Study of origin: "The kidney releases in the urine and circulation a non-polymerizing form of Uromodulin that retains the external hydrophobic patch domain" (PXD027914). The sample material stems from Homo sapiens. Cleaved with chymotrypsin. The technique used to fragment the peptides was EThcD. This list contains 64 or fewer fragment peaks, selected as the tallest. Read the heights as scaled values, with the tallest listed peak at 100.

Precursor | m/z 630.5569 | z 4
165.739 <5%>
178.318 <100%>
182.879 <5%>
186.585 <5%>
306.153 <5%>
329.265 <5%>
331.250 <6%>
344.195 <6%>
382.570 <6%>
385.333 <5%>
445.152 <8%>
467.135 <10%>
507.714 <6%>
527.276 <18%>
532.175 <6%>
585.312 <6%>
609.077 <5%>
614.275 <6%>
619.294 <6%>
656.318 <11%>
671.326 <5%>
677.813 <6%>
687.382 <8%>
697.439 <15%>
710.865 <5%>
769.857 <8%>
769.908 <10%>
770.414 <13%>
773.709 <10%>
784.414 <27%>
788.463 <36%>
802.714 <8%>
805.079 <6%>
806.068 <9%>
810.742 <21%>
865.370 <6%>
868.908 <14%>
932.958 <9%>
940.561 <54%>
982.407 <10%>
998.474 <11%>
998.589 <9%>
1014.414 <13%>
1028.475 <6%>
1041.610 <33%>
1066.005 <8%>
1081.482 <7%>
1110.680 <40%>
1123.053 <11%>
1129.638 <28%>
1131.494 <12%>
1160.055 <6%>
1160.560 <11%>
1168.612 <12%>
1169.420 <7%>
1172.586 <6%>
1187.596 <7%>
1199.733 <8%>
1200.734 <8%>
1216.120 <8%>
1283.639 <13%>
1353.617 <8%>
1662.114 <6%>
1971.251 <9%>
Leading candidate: C[Carbamidomethyl]VLHEKTPVSDRVTKC[Carbamidomethyl]C[Carbamidomethyl]TESL
Confidence: fairly confident, 90%
Competing matches: none
Modified residues: carbamidomethylation on C1, carbamidomethylation on C16 and carbamidomethylation on C17
Elemental formula: C103H175N31O36S3
Precursor error: +0.3 ppm
Explained intensity: 22%
Protein: Albumin (ALB, P02768)
Protein positions: 485-505
Neutral mass: 2518.198 Da
Order taken from the database: C1-L3, T7-P8, V9-S10, T14-L21
Fragment matches:
* 784.414 = c6
* 527.276 = c4
* 868.908 = z15(2+)
* 1283.639 = c11
* 770.414 = c13(2+) 13C
* 1168.612 = c10
* 656.318 = c5
* 769.908 = c13(2+)
* 982.407 = z8
* 932.958 = z16(2+)
* 1066.005 = z18(2+)
* 769.857 = z13(2+)
* 1353.617 = z11+1
* 1081.482 = z9
* 619.294 = z10(2+)